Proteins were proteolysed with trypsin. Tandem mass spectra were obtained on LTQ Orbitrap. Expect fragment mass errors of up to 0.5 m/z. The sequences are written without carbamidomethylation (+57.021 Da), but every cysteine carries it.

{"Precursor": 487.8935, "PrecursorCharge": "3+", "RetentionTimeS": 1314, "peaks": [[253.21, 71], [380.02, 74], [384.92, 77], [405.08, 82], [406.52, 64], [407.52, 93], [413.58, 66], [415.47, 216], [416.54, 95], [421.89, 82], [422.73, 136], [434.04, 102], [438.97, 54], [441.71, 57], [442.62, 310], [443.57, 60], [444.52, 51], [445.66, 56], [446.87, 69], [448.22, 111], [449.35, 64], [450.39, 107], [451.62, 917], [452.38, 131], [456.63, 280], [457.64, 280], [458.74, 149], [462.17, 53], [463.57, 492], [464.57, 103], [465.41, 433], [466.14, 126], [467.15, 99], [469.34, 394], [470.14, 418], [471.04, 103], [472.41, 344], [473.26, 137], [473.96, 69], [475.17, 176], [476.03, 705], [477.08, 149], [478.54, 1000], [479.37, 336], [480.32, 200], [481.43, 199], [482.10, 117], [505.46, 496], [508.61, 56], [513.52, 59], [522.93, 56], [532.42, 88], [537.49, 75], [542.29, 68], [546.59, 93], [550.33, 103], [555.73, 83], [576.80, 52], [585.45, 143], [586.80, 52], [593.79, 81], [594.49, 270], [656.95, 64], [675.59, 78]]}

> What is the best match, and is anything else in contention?
1. CNCQSHGIPASPK(+6)	probable

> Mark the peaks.
505.46 -> y5, 450.39 -> y9^2, 594.49 -> y11^2, 422.73 -> b7^2, 482.10 -> precursor-H2O^3

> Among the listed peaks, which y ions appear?
y5, y9 and y11.

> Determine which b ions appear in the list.
b7.